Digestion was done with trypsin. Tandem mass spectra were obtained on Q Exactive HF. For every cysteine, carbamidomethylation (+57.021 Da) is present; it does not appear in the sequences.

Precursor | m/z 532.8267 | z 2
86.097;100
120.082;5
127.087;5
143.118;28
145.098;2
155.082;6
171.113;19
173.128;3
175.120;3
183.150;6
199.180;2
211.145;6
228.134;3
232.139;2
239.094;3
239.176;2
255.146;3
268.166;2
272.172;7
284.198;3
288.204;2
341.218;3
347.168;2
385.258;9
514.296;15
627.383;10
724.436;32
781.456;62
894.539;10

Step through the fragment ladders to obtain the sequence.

At charge 2+, a precursor m/z of 532.8267 gives a neutral mass of 1063.639 Da.

Here is the y series, read from the C-terminus and starting from water plus a proton (19.018):
y1 175.120: +156.102 = R
y2 272.172: +97.052 = P
y3 385.258: +113.086 = L/I
y4 514.296: +129.038 = E
y5 627.383: +113.087 = L/I
y6 724.436: +97.053 = P
y7 781.456: +57.020 = G
y8 894.539: +113.083 = L/I
MH+ - last y ion: 170.11 = a gap that fits A + V, or G + L/I (order open)

b ladder (N-terminus first), start = proton (1.007):
b2 171.113: +170.106 = a gap that fits A + V, or G + L/I (order open)
b3 284.198: +113.085 = L/I
b4 341.218: +57.020 = G

So far the sequence reads [170.106 Da]LGPLELPR, with masses in place of the unread parts. L stands for leucine or isoleucine, which have the same mass.

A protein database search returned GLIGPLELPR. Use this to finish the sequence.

- GL: calculated 170.106, observed 170.106
The peptide's calculated mass is 1063.639 Da.

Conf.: probable
Other candidates: GLIGPIELPR [unlikely]
Interpreted peaks (top candidate): immonium L/I (86.097); y7 (781.456); y6 (724.436); a2 (143.118); b2 (171.113); y4 (514.296); y5 (627.383); y8 (894.539); y3 (385.258); y2 (272.172); internal GP (155.082); internal PL-CO (183.150); internal PL (211.145); internal GP-CO (127.087); b4 (341.218); y2-NH3 (255.146); y1 (175.120); b3 (284.198); internal IGP (268.166)